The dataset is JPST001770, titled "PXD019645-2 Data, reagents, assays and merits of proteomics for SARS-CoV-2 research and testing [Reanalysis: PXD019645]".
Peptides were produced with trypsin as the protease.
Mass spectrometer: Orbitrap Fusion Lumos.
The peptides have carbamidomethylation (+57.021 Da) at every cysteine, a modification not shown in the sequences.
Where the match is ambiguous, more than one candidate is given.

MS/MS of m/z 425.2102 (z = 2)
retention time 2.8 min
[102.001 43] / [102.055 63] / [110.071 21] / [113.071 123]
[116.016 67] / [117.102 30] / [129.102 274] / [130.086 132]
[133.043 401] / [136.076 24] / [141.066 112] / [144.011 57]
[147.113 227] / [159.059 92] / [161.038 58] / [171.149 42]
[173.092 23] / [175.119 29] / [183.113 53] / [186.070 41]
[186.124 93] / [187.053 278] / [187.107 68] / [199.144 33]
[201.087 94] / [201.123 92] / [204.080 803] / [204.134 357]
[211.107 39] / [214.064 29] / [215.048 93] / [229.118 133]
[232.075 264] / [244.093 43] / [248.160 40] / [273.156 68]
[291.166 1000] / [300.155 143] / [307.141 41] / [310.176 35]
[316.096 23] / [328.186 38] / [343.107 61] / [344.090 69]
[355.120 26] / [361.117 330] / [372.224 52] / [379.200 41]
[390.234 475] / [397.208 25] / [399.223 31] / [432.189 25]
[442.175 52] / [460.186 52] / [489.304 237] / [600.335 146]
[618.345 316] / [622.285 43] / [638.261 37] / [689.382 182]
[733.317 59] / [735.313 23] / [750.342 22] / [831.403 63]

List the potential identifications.
CAEVVSGK - very strong

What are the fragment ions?
291.166	y3
204.080	a2
390.234	y4
133.043	a1
204.134	y2
361.117	b3
618.345	y6
129.102	y1-18
232.075	b2
489.304	y5
147.113	y1
689.382	y7
600.335	y6-18
300.155	int AEV
229.118	int EV
130.086	y1-17
201.087	int AE
186.124	y2-18
201.123	int EV-28
273.156	y3-18
187.107	y2-17
102.055	imm. E
343.107	b3-18
442.175	b4-18
372.224	y4-18
460.186	b4
171.149	int VV-28
211.107	int EV-18
328.186	int EVV
310.176	int EVV-18
199.144	int VV
399.223	int AEVV
214.064	b2-18
432.189	a4
173.092	int AE-28

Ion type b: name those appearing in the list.
b2, b3 and b4.